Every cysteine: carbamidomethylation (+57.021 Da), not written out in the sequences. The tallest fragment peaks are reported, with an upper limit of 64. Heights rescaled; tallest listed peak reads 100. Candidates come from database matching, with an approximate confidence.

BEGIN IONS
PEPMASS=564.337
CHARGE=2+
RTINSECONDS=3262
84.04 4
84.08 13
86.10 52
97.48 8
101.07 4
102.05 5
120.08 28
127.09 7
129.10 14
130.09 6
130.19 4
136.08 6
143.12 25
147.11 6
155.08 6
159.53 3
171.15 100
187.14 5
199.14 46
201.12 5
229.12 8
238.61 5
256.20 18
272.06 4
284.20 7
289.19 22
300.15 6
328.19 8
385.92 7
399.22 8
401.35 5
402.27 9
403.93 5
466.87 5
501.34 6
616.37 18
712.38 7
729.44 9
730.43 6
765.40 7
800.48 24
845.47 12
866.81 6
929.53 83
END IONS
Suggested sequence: VVEALDVIAAK
Reliability: high
Mods: none | Formula: C51H90N12O16 | Matched intensity: 71% | Cleavages seen: 8 of 10 | Observed mass: 1126.659 Da | Order not fixed by the main ion series: none
Fragment ions: 147.11: y1 | 289.19: y3 | 402.27: y4 | 501.34: y5 | 616.37: y6 | 729.44: y7 | 800.48: y8 | 929.53: y9 | 199.14: b2 | 328.19: b3 | 399.22: b4 | 129.10: y1-H2O | 130.09: y1-NH3 | 201.12: y2-NH3 | 171.15: a2 | 229.12: int VE | 284.20: int VIA | 300.15: int VEA | 84.04: imm. E-H2O | 84.08: imm. K-NH3 | 86.10: imm. L/I | 102.05: imm. E

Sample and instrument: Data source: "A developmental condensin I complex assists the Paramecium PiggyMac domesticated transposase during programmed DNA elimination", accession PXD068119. The sample was sourced from Paramecium tetraurelia. Cleavage enzyme: trypsin. The spectra were recorded on timsTOF Pro 2.